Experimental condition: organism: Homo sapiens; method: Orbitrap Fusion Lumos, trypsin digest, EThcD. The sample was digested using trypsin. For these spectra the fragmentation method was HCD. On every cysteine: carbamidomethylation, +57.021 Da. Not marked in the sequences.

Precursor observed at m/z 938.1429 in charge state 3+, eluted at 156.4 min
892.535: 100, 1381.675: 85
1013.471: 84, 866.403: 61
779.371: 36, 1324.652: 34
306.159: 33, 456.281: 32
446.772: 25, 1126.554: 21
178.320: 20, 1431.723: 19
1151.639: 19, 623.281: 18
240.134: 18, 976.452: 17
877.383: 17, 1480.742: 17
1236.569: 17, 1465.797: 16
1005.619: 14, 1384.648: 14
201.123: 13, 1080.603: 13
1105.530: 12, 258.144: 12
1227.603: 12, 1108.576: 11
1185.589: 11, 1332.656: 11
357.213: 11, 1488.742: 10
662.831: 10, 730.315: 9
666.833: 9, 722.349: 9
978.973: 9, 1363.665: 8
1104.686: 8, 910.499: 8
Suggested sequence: DIKVPGFEQGNFVGPTLFSGVTTDMR
ID confidence: 0.99
PTMs: none; Calculated monoisotopic mass: 2811.3902 Da; Error: +5.9 ppm; Bond coverage: 14 of 25; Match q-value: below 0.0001
Peak assignments:
306.16,y2 +MR
623.28,y5 +TTD
722.35,y6 +V
779.37,y7 +G
866.40,y8 +S
1013.47,y9 +F
1126.55,y10 +L
1227.60,y11 +T
1324.65,y12 +P
662.83,y12++
1381.68,y13 +G
1480.74,y14 +V
357.21,b3 +DIK
456.28,b4 +V
1185.59,b11
1332.66,b12 +F
666.83,b12++
1431.72,b13 +V
1488.74,b14 +G
1363.67,y13-H2O
201.12,a2
240.13,GVT-H2O internal
258.14,GVT internal